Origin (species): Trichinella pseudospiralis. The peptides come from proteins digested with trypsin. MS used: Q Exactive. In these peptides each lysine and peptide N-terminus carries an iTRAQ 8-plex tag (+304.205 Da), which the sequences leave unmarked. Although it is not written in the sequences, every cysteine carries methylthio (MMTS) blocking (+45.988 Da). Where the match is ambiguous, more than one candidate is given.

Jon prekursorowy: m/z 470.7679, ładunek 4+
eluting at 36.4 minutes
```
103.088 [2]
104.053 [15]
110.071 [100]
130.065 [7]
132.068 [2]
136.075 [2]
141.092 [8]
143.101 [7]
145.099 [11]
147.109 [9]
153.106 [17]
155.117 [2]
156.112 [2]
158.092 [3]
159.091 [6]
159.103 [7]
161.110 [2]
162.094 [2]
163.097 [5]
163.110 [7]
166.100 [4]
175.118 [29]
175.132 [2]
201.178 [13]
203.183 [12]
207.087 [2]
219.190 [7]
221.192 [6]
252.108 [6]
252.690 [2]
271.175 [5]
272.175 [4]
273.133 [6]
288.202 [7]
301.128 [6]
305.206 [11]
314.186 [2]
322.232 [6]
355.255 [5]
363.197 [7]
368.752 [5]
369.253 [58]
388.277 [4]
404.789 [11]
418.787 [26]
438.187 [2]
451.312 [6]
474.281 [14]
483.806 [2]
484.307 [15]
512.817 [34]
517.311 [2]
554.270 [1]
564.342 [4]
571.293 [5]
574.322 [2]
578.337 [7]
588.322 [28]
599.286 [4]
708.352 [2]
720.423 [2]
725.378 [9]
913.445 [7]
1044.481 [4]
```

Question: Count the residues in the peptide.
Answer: Its length is 10 residues.

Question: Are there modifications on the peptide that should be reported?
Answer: Negative.

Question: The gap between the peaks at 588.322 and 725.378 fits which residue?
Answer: With a residue mass of 137.059, histidine (H) matches the gap of 137.056.

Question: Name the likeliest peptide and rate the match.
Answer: KVMGMHNWIR [99%]

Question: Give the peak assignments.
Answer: 104.053 imm. M, 110.071 imm. H, 158.092 y1-NH3, 159.091 imm. W, 175.118 y1, 252.108 int(HN), 271.175 y2-NH3, 273.133 int(NW-CO), 288.202 y2, 301.128 int(NW), 363.197 y5^2, 369.253 b1^2, 418.787 b2^2, 438.187 int(HNW), 474.281 y3, 484.307 b3^2, 512.817 b4^2, 571.293 y4-NH3, 578.337 b5^2, 588.322 y4, 708.352 y5-NH3, 725.378 y5, 913.445 y7, 1044.481 y8

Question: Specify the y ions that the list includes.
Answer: y1, y2, y3, y4, y5, y7 and y8.

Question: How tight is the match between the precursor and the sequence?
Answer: The m/z calculates to 470.7706, so the error is -5.8 ppm.